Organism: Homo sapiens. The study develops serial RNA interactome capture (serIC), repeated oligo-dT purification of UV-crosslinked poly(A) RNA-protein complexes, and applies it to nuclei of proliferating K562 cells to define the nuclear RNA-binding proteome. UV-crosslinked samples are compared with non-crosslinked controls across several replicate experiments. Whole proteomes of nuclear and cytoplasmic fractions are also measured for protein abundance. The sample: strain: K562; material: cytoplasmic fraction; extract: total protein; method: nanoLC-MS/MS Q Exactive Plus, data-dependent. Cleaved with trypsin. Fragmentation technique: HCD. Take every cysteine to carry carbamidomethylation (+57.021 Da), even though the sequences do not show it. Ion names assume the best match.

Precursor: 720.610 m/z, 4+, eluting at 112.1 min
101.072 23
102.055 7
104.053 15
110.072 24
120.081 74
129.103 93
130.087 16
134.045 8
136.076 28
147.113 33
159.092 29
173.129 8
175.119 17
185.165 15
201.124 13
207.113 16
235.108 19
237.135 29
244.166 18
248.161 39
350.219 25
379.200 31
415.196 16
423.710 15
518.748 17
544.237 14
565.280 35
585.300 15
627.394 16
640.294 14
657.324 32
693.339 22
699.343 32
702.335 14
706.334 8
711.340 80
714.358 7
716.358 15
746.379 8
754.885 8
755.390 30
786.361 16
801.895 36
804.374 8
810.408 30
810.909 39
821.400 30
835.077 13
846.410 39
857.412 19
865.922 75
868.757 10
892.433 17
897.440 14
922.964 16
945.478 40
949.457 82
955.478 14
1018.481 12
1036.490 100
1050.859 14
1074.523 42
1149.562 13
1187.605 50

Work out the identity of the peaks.
147.113,y1
248.161,y2
379.200,y3
565.280,y4
693.339,y5
821.400,y6
892.433,y7
949.457,y8
1036.490,y9
518.748,y9^2
585.300,b5
699.343,b6
846.410,b7
423.710,b7^2
945.478,b8
1074.523,b9
1187.605,b10
801.895,b14^2
865.922,b15^2
129.103,y1-H2O
130.087,y1-NH3
804.374,y6-NH3
1018.481,y9-H2O
415.196,b7-NH3^2
857.412,b15-NH3^2
173.129,internal LS-CO
201.124,internal LS
101.072,immonium Q
102.055,immonium E
104.053,immonium M
120.081,immonium F
159.092,immonium W

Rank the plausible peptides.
{"GREEINFVEIKGDDQLSGAQQWMTK": 0.90}

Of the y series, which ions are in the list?
y1, y2, y3, y4, y5, y6, y7, y8 and y9.

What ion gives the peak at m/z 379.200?
What appears at m/z 379.200 is y3, namely the last 3 residues (MTK), charge 1+.

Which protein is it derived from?
Proline-rich protein PRCC (PRCC, Q92733), residues 404 to 428.

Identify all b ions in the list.
b5, b6, b7, b8, b9, b10, b14 and b15.